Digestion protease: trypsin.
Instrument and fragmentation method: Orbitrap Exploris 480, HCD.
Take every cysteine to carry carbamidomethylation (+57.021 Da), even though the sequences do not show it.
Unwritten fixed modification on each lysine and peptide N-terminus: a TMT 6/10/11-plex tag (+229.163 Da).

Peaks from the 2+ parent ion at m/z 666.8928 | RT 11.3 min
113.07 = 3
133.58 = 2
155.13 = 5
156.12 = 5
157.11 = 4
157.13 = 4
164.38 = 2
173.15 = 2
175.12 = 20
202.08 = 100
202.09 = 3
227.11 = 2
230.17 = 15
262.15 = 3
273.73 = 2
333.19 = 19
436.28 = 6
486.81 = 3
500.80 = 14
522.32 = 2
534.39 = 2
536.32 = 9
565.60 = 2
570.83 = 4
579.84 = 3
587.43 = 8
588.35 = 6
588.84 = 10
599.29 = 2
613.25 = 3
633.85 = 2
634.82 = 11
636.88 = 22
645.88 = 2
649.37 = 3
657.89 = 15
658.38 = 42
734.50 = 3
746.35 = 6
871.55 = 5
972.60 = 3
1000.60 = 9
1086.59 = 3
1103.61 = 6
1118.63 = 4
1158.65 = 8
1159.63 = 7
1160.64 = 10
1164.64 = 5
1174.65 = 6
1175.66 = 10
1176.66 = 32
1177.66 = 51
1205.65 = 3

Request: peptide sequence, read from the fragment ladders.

Precursor (2+) at m/z 666.8928: neutral mass 1331.771 Da.

Take water plus a proton (19.018) as the start and read the y series from the C-terminus:
y1 175.12: +156.10 = R
y2 262.15: +87.03 = S
y3 333.19: +71.04 = A
y5 599.29: +266.10 = a gap consistent with E + H
y6 746.35: +147.06 = F
Whole peptide (MH+) minus the last y ion: 586.43 = K(+229.16) with the terminal +229.16

Series: b; read from: N-terminus; start: a proton (1.007):
b1 587.43: +586.42 = K(+229.16) with the terminal +229.16
b2 734.50: +147.07 = F
b3 871.55: +137.05 = H
b4 1000.60: +129.05 = E
From the last b ion up to MH+ less water: 314.17 = an unread stretch

Calculated mass 1331.772 Da; matched peptide KFHEASR.

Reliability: 99%
Marked peaks:
mz,ion
157.11,y1-H2O
175.12,y1
230.17,intact tag
262.15,y2
333.19,y3
500.80,b4++
536.32,b5++
570.83,b6-H2O++
579.84,b6++
587.43,b1
599.29,y5
657.89,p-H2O++
658.38,p-NH3++
734.50,b2
746.35,y6
871.55,b3
972.60,a4
1000.60,b4